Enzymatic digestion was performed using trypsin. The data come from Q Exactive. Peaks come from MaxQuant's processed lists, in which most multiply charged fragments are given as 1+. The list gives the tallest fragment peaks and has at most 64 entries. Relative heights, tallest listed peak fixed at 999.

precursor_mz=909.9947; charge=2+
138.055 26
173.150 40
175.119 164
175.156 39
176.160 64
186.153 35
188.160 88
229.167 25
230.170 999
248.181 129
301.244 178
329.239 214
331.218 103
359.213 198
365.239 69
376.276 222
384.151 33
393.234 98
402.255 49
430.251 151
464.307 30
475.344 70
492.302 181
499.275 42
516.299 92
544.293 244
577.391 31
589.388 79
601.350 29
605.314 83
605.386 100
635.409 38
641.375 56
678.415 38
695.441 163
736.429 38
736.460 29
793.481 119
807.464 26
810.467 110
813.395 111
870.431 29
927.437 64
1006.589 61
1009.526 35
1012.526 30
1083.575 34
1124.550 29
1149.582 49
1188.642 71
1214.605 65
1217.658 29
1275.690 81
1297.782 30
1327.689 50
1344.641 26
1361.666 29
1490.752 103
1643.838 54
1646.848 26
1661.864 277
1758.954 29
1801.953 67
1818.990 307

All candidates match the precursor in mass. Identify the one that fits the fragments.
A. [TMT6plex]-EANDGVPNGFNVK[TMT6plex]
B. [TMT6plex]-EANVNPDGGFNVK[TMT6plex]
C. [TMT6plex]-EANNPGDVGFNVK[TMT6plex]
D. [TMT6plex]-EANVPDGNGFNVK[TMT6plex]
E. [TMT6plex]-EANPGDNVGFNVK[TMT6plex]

Best fit: E
Matched b and y fragment ions: 10 for A, 10 for B, 11 for C, 10 for D and 13 for E.

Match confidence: very strong, 99%
Fragment assignments: 230.17 [whole tag], 544.29 [b3], 376.28 [y1], 359.21 [b1], 430.25 [b2], 793.48 [y5], 813.40 [b6], 331.22 [a1], 516.30 [a3], 1275.69 [y10], 589.39 [y3], 475.34 [y2], 927.44 [b7], 1006.59 [y7], 402.26 [a2], 384.15 [int. NPGD], 736.46 [y4], 1344.64 [b11]